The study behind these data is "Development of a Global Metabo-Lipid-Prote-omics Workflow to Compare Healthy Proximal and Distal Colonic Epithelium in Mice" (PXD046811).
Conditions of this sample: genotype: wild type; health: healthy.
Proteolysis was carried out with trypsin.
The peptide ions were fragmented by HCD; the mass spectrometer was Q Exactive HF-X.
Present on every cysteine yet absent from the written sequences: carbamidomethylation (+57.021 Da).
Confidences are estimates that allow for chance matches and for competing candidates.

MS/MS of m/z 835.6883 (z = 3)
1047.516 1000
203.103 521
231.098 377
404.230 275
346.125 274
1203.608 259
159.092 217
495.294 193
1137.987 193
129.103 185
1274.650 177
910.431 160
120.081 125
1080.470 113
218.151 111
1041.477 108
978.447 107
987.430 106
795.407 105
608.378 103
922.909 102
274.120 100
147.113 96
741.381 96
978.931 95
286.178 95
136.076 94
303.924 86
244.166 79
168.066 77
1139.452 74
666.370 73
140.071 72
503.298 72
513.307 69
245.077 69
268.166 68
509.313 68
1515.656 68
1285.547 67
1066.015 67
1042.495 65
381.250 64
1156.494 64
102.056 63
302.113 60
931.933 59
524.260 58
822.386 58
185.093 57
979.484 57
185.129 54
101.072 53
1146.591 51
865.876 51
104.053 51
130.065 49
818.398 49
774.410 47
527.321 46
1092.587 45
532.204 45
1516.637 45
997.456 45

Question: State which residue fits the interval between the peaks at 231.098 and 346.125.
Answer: The spacing of 115.027 matches aspartate (D), whose residue mass is 115.027.

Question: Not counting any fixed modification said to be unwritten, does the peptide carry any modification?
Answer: No, none.

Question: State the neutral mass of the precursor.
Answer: 2504.043 Da, from (m/z − 1.00728) × 3.

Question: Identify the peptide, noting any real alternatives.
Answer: TEDWENSKTEEDMDEYVWAK
Confidence in the match: confident

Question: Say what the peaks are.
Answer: 102.06 is imm. E | 104.05 is imm. M | 129.10 is y1-H2O | 136.08 is imm. Y | 147.11 is y1 | 159.09 is imm. W | 203.10 is a2 | 218.15 is y2 | 231.10 is b2 | 245.08 is int. ED | 274.12 is int. DW-CO | 302.11 is int. DW | 346.13 is b3 | 404.23 is y3 | 503.30 is y4 | 532.20 is b4 | 666.37 is y5 | 795.41 is y6 | 865.88 is y14^2 | 910.43 is y7 | 922.91 is y15^2 | 987.43 is y16^2 | 1041.48 is y8 | 1080.47 is y17^2 | 1137.99 is y18^2 | 1156.49 is y9 | 1285.55 is y10 | 1515.66 is y12

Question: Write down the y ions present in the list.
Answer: y1, y2, y3, y4, y5, y6, y7, y8, y9, y10, y12, y14, y15, y16, y17 and y18.

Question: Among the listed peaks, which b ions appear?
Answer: b2, b3 and b4.

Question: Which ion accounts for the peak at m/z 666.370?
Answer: m/z 666.370 is identified as y5, representing the last 5 residues (YVWAK), charge 1+.

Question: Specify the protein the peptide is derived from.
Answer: Small ribosomal subunit protein mS35 (Mrps35, Q8BJZ4), residues 233 to 252.